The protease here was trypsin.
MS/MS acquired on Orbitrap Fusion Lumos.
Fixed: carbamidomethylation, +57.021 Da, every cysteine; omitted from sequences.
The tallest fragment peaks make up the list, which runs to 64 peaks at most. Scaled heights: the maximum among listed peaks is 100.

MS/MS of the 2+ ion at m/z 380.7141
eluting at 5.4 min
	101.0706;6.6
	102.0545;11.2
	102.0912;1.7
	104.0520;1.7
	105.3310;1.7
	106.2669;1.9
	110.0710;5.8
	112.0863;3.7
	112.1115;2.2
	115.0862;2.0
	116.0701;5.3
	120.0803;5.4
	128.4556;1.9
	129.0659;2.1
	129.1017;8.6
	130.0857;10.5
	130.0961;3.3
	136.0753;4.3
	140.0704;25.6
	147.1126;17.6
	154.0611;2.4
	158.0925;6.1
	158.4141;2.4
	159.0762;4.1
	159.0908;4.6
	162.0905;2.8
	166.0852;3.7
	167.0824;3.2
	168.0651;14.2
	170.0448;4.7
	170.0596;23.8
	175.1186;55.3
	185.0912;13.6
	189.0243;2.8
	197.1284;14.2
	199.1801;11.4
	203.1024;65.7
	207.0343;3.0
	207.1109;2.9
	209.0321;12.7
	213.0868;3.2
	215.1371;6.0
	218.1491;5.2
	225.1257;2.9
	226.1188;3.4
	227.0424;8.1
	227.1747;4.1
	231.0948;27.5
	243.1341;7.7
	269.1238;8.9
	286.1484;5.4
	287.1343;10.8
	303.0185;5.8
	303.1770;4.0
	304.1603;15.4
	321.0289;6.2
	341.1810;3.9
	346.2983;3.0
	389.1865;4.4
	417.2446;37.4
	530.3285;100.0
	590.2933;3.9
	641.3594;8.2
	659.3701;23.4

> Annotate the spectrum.
y1 147.11
y2 218.15
y4 417.24
y5 530.33
y6 659.37
b2 231.09
y1-H2O 129.10
y1-NH3 130.09
y6-H2O 641.36
b2-H2O 213.09
a2 203.10
internal EL-CO 215.14
internal EL 243.13
Imm-Q 101.07
Imm-E 102.05

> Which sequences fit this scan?
TELQAAK, probability 95%

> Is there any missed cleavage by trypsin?
None.

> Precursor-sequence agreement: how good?
Referenced to the computed m/z of 380.7136, the error is +1.3 ppm.